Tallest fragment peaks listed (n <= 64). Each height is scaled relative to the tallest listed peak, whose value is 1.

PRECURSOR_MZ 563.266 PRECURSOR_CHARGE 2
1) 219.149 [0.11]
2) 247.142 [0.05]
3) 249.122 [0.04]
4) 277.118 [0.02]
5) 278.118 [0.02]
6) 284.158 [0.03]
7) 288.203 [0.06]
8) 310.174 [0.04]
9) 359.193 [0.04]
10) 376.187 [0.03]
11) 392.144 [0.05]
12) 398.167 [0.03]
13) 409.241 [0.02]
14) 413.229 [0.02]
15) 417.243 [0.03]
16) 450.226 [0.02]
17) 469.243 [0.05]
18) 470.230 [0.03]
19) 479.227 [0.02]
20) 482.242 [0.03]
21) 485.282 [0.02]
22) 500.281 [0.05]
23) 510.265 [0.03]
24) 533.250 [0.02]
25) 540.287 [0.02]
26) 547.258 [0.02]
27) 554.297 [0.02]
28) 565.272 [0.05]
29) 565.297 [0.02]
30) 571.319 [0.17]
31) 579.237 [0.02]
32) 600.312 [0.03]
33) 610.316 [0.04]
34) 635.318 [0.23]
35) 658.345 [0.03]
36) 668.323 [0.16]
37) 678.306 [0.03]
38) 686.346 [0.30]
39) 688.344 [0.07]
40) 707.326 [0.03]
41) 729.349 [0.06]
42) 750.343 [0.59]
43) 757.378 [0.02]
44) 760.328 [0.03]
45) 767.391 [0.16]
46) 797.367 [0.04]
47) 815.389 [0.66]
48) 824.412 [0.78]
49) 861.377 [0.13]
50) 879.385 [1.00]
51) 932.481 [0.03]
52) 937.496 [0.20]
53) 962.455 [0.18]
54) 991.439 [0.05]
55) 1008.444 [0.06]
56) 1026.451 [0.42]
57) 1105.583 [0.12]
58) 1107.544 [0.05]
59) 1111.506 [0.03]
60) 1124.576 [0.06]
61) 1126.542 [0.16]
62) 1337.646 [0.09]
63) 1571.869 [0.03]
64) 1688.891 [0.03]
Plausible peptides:
* VFEDAM[Oxidation]EIR (0.99)
Modifications: oxidation on M6
Theoretical neutral mass: 1124.5172 Da
Share of listed intensity explained: 58%
Cleavages seen: 6 of 8
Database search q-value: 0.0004
Species: Mus musculus
Specificity: one end was not made by the enzyme
Matched peaks: a2 at 219.149, b2 at 247.142, y2 at 288.203, b3 at 376.187, int(FED) at 392.144, y3 at 417.243, y4-CH4SO at 500.281, y4-NH3 at 547.258, y5-CH4SO at 571.319, y5 at 635.318, y6-CH4SO at 686.346, y6 at 750.343, y7-CH4SO at 815.389, y7-H2O at 861.377, y7 at 879.385, y8-CH4SO at 962.455, y8-H2O at 1008.444, y8 at 1026.451

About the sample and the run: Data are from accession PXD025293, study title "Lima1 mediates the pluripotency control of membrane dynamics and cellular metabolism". Source organism: Mus musculus. Experimental condition: treatment: proximity-dependent biotinylation of Lima1 interactors; extract: anti-biotin antibody enrichment of biotinylated peptides. Cleavage enzyme: trypsin. Analysis was carried out on timsTOF Pro. The software merged each recognised isotope cluster into one peak at charge 1.